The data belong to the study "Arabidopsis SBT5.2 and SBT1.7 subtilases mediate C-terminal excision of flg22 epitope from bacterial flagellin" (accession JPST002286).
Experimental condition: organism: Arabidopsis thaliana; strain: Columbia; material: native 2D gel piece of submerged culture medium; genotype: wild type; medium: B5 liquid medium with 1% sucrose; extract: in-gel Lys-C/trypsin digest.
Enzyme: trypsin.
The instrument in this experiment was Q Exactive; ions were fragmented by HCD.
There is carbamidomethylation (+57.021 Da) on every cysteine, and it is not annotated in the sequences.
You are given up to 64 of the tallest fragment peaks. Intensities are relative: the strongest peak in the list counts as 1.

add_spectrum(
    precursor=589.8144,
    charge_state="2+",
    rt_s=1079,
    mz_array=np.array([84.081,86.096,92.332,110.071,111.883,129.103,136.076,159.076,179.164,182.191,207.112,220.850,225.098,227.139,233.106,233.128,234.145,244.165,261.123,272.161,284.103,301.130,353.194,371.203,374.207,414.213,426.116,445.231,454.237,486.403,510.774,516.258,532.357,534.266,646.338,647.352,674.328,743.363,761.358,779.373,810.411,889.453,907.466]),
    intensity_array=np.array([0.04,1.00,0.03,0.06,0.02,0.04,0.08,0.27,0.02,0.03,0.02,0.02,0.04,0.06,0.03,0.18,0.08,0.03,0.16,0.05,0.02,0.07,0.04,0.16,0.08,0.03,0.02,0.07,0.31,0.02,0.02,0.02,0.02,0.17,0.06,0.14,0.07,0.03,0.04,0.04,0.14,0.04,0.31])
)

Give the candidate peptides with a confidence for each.
TGLPYIYHSK
Conf.: 99%
Also possible: none close

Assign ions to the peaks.
imm(K-NH3) = 84.081 | imm(L/I) = 86.096 | imm(H) = 110.071 | y1-H2O = 129.103 | imm(Y) = 136.076 | b2 = 159.076 | int(HS) = 225.098 | int(PY-CO) = 233.128 | y2 = 234.145 | a3 = 244.165 | int(PY) = 261.123 | b3 = 272.161 | int(YH) = 301.130 | y3-H2O = 353.194 | y3 = 371.203 | int(LPY) = 374.207 | int(IYH) = 414.213 | y7-H2O²⁺ = 445.231 | y7²⁺ = 454.237 | y8²⁺ = 510.774 | y4-H2O = 516.258 | y4 = 534.266 | y5 = 647.352 | int(PYIYH) = 674.328 | int(PYIYHS) = 761.358 | y6 = 810.411 | y7-H2O = 889.453 | y7 = 907.466

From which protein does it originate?
UDP-arabinopyranose mutase 2 (RGP2, Q9LFW1, Arabidopsis thaliana), residues 266 to 275; number of other genes with the same peptide: 6.

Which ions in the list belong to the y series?
y2, y3, y4, y5, y6, y7 and y8.

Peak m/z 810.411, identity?
That peak, m/z 810.411, is y6: the last 6 residues (YIYHSK), charge 1+.